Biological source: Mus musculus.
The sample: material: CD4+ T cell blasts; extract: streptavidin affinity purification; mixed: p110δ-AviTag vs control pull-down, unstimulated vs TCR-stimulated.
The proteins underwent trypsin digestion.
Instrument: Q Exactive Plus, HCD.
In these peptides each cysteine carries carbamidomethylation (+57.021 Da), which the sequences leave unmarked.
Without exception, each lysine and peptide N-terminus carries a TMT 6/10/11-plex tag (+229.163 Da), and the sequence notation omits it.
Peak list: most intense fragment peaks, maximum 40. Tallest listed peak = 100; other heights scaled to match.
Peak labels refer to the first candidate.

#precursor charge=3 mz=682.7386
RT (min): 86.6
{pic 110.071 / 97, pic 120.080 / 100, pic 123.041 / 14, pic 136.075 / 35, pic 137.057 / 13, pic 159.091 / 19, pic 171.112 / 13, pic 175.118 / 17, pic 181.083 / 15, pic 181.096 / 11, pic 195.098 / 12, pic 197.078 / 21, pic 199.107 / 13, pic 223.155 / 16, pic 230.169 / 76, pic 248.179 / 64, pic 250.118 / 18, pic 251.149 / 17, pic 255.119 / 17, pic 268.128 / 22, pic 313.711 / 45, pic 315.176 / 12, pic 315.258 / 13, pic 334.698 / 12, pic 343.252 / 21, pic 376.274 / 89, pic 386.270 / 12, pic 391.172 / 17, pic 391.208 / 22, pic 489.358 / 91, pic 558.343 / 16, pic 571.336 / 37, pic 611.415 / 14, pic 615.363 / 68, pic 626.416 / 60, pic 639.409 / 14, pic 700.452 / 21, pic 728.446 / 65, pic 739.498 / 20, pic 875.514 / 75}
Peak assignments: 110.071 is imm. H, 120.080 is imm. F, 171.112 is int. GI, 181.096 is int. PT-H2O, 199.107 is int. PT, 223.155 is int. IH-CO, 230.169 is whole tag, 251.149 is int. IH, 313.711 is y3++, 315.258 is a1, 343.252 is b1, 376.274 is y1, 489.358 is y2, 558.343 is b3, 615.363 is b4, 626.416 is y3, 700.452 is a5, 728.446 is b5, 739.498 is y4, 875.514 is b6
Peptide matches: {"LSQGIFPTSFIHLK": "very high, 99%"}
Modifications: only the fixed ones
Molecular formula: C92[13C]8H158N20[15N]2O23
Calculated mass: 2045.2079 Da
Bond coverage: 9 of 13
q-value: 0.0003
Source protein: Dedicator of cytokinesis protein 2 (Dock2, Q8C3J5)
Protein positions: 54-67
Order taken from the database: S2-Q3, P7-F10